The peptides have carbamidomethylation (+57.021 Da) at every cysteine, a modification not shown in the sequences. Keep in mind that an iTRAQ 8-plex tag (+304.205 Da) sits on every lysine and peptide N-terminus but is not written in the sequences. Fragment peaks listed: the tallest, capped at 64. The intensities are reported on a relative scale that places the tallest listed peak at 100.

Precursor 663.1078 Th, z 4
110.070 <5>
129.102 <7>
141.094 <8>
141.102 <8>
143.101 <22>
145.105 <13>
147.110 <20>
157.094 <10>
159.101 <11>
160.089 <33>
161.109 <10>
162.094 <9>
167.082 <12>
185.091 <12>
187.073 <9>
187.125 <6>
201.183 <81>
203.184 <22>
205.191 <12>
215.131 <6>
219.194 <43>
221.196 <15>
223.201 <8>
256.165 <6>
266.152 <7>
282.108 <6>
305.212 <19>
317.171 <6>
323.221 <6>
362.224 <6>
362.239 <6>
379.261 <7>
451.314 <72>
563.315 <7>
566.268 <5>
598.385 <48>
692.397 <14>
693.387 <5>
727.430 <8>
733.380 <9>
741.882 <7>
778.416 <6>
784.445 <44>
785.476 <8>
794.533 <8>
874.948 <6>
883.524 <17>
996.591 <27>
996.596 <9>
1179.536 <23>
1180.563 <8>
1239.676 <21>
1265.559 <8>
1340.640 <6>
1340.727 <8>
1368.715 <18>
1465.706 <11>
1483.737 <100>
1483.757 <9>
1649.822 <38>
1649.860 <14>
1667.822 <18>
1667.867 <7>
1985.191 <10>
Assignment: GKSDENEDPSVVGEFK
Estimated confidence: very high, 99%
Mods: only the fixed ones
Elemental formula: C94[13C]21H185N28[15N]3O39
Calculated mass: 2648.4062 Da
Precursor mass error: -1.5 ppm
Intensity explained: 37%
Protein: Myoferlin (Myof, Q69ZN7)
Location: 1493-1508
Organism: Mus musculus
Stretches of unproven order: S3-D4, P9-S10
Ion assignments: 256.165 -> internal-VVG; 305.212 -> intact tag; 362.239 -> b(1); 451.314 -> y(1); 563.315 -> b(5)++; 598.385 -> y(2); 727.430 -> y(3); 733.380 -> b(8)-H2O++; 784.445 -> y(4); 794.533 -> b(2); 874.948 -> b(11)-H2O++; 883.524 -> y(5); 996.591 -> b(4); 1239.676 -> b(6); 1340.727 -> a(7); 1368.715 -> b(7); 1483.757 -> b(8); 1649.822 -> b(10)-H2O; 1667.822 -> b(10)

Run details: Organism(s): Mus musculus. Sample conditions: material: cultured fibroblast cells; time: 24 h treatment; medium: DMEM with 10% fetal bovine serum; mixed in run: normal NIH-3T3 and Ras-transformed NIH-3T3 cells treated with vehicle (DMSO), geldanamycin, PU-H71 or pochoxime A. The digest was prepared with trypsin. Instrument of acquisition: TripleTOF 5600.